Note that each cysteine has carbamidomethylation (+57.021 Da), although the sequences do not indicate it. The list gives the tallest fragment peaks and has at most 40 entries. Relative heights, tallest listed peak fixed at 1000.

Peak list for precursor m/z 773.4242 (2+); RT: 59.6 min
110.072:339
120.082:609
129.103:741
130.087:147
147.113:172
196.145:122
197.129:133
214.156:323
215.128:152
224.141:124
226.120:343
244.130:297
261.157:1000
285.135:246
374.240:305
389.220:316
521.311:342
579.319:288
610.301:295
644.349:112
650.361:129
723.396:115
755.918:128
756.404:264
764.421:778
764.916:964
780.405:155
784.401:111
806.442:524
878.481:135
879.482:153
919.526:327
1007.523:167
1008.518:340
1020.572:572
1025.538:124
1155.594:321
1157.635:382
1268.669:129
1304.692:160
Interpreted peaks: 261.157 y2, 764.916 prec-NH3^2+, 764.421 prec-H2O^2+, 129.103 y1-H2O, 120.082 immonium F, 1020.572 y9, 806.442 y7, 1157.635 y10, 521.311 y4, 1008.518 b9-NH3, 110.072 immonium H, 919.526 y8, 214.156 a2, 1155.594 b10-NH3, 389.220 b3, 374.240 y3, 244.130 y2-NH3, 610.301 b5-NH3, 579.319 y10^2+, 285.135 int FH, 147.113 y1, 1007.523 b9-H2O, 1304.692 y11, 780.405 b7-NH3, 879.482 b8-NH3, 130.087 y1-NH3, 878.481 b8-H2O, 650.361 y5, 1268.669 b11-NH3, 224.141 b2-H2O, 1025.538 b9, 723.396 b6-NH3, 644.349 y11-NH3^2+
Leading candidate: QLFHTIGVEFLNK [probable, 90%]
Modifications: none; Formula: C73H112N18O19; Calculated mass: 1544.8351 Da; Precursor mass error: -0.8 ppm; Matched intensity: 90%; Backbone bonds with an ion: 10 of 12; From protein: Ras-related protein Rab-9A (RAB9A, P51151); Species: Homo sapiens

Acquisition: The biological source of the sample is Homo sapiens. MS/MS fragmentation: HCD.